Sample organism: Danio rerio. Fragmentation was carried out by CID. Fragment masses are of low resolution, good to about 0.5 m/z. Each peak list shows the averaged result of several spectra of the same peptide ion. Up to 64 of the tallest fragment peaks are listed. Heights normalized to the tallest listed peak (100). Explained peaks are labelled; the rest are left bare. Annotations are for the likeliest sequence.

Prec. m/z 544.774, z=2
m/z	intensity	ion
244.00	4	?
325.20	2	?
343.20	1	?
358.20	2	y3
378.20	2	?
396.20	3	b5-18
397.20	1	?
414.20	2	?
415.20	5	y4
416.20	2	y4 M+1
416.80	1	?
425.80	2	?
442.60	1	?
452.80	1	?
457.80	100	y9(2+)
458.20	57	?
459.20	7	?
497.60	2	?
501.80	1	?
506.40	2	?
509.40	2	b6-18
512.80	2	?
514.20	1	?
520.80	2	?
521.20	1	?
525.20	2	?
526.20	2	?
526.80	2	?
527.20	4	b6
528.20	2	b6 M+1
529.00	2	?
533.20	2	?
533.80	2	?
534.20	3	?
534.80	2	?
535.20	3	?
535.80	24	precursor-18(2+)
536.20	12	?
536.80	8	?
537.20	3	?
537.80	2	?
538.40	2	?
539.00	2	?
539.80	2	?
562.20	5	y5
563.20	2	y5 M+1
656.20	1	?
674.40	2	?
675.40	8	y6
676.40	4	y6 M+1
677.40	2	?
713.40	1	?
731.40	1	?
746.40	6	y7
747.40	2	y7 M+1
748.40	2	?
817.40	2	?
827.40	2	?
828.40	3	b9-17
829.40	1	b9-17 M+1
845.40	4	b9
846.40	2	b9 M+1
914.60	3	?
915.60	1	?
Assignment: SSPAAIM[Oxidation]GNPK 99%
Matched intensity: 53%